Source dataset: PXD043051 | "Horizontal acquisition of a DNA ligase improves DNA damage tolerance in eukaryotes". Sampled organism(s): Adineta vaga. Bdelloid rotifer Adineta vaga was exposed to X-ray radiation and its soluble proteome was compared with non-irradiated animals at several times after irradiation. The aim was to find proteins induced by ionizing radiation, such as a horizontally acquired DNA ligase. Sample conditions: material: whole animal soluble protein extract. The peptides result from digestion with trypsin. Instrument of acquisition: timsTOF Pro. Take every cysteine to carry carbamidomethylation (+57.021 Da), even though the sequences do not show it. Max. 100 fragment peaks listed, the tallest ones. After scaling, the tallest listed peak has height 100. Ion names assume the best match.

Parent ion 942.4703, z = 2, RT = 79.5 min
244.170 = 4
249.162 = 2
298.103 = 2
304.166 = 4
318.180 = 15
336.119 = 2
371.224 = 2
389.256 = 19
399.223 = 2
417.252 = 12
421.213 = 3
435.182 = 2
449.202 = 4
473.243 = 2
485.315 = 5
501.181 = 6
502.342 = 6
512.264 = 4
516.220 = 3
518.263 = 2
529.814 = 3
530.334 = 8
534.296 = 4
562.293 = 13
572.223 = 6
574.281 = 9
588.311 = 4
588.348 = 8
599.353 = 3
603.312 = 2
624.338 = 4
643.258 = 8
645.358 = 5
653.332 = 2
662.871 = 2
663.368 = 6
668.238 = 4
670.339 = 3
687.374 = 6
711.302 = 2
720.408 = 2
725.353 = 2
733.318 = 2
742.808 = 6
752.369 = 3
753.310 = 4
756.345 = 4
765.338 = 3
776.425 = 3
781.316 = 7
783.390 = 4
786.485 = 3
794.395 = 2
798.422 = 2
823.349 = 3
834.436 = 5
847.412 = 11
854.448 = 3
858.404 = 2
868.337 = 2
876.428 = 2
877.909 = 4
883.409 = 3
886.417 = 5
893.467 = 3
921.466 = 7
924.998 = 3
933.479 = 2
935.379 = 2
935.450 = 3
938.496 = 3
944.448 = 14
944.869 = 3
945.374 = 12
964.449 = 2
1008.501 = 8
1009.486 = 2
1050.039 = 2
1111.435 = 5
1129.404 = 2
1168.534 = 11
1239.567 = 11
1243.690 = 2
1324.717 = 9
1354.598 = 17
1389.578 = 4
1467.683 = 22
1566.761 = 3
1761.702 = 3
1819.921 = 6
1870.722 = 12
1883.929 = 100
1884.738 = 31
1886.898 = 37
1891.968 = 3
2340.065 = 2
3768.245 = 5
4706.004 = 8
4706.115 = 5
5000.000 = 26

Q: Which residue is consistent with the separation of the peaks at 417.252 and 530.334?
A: They sit 113.082 apart, and that matches leucine or isoleucine (L/I) (residue mass 113.084).

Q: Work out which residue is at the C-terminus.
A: Lysine, symbol K.

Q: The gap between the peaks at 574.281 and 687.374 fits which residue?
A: The gap comes to 113.093. The residue that fits is leucine or isoleucine (L/I), residue mass 113.084.

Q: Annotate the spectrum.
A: [(244.170, "y2 +PK"), (473.243, "y4 +ND"), (574.281, "y5 +T"), (687.374, "y6 +L"), (834.436, "y7 +F"), (921.466, "y8 +S"), (1008.501, "y9 +S"), (1168.534, "y10 +C"), (1239.567, "y11 +A"), (1354.598, "y12 +D"), (1467.683, "y13 +I"), (1566.761, "y14 +V"), (318.180, "b3 +LFG"), (417.252, "b4 +V"), (530.334, "b5 +I"), (645.358, "b6 +D"), (876.428, "b8 +AC"), (670.339, "y6-17"), (858.404, "b8-18"), (389.256, "a4"), (502.342, "a5"), (1883.929, "precursor"), (304.166, "internal-FGV"), (399.223, "internal-VIDA")]

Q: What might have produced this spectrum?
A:
#1 LFGVIDACSSFLTNDPK - firm, 99%

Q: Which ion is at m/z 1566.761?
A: The peak at m/z 1566.761 comes from y14, that is, the last 14 residues (VIDACSSFLTNDPK), charge 1+.

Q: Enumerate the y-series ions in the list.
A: y2, y4, y5, y6, y7, y8, y9, y10, y11, y12, y13 and y14.

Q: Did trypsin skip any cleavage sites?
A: Missed cleavages: none.